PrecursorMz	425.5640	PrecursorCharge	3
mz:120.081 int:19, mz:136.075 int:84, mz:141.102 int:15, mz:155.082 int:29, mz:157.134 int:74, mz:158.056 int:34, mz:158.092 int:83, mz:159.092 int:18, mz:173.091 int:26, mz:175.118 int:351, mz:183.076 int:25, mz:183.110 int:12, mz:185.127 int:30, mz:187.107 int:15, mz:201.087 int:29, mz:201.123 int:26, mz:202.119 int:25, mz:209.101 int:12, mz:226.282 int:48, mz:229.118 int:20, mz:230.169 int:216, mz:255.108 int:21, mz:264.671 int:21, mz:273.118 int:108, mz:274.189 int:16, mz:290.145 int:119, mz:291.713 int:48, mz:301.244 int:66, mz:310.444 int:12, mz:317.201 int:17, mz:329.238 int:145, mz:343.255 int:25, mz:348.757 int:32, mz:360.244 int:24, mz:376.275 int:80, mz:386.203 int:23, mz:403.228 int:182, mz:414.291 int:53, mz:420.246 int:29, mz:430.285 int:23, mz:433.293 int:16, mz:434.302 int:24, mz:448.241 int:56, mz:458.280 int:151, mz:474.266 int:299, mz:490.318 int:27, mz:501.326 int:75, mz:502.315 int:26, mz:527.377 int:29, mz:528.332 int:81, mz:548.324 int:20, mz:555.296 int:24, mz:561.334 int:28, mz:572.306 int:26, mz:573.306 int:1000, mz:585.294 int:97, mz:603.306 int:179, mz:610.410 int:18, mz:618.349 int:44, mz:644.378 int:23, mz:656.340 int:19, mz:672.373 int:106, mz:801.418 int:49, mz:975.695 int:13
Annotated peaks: {"157.13": "int. AL-CO", "158.09": "y1-NH3", "173.09": "int. EA-CO", "175.12": "y1", "183.08": "int. EA-H2O", "185.13": "int. AL", "201.09": "int. EA", "201.12": "int. VE-CO", "202.12": "y3(2+)", "229.12": "int. VE", "230.17": "cleaved tag", "273.12": "y2-NH3", "290.15": "y2", "301.24": "a1", "329.24": "b1", "386.20": "y3-NH3", "403.23": "y3", "430.29": "a2", "458.28": "b2", "474.27": "y4", "555.30": "b3-H2O", "573.31": "b3", "585.29": "y5-H2O", "603.31": "y5", "644.38": "a4", "672.37": "b4", "801.42": "b5"}
Call: [+229.1629]-VEDVEALDR
Assignment confidence: 99%
Next best: none
Monoisotopic mass: 1273.6717 Da
Share of listed intensity explained: 75%
From protein: Glycogen phosphorylase, brain form (PYGB, P11216)
Protein positions: 716-724

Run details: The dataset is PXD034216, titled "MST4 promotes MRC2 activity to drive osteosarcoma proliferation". This one is from Homo sapiens. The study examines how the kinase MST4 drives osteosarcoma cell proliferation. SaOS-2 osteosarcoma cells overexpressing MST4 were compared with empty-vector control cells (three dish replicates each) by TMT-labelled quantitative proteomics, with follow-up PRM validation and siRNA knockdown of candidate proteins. The sample: strain: SaOS-2; material: osteosarcoma cells; tmt mix: MST4 overexpression and empty vector control, three replicates each. The digestion used trypsin. Instrument = Orbitrap Fusion; fragmentation = HCD.